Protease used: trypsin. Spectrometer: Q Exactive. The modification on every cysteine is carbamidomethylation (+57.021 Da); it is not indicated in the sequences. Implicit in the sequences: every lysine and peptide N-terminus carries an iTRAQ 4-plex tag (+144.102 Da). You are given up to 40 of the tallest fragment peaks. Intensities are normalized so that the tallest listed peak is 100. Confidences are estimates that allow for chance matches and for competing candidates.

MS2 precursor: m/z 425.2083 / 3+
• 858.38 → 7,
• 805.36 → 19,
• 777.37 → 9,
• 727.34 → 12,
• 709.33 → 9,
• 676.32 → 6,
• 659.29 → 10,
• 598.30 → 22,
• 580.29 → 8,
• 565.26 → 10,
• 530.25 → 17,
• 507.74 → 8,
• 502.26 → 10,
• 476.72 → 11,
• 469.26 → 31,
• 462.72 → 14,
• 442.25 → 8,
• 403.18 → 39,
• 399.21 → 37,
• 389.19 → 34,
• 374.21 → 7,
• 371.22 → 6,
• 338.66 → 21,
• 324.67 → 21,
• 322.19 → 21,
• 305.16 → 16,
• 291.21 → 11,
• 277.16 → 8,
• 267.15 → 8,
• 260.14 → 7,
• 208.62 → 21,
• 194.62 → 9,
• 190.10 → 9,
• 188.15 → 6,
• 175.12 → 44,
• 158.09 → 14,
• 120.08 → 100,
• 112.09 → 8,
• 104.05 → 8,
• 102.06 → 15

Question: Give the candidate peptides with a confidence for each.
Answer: DRMEEFFR [99%]

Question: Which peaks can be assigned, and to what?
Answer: 102.06 (imm(E)) | 104.05 (imm(M)) | 112.09 (imm(R-NH3)) | 120.08 (imm(F)) | 158.09 (y1-NH3) | 175.12 (y1) | 208.62 (b2++) | 260.14 (b1) | 305.16 (y2-NH3) | 322.19 (y2) | 338.66 (b4++) | 399.21 (b2-NH3) | 403.18 (b5++) | 469.26 (y3) | 476.72 (b6++) | 507.74 (y7++) | 530.25 (b3-NH3) | 580.29 (y4-H2O) | 598.30 (y4) | 659.29 (b4-NH3) | 676.32 (b4) | 709.33 (y5-H2O) | 727.34 (y5) | 777.37 (a5) | 805.36 (b5) | 858.38 (y6)

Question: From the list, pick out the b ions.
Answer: b1, b2, b4, b5 and b6.

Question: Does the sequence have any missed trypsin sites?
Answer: The chain stayed uncut after R2, which makes 1.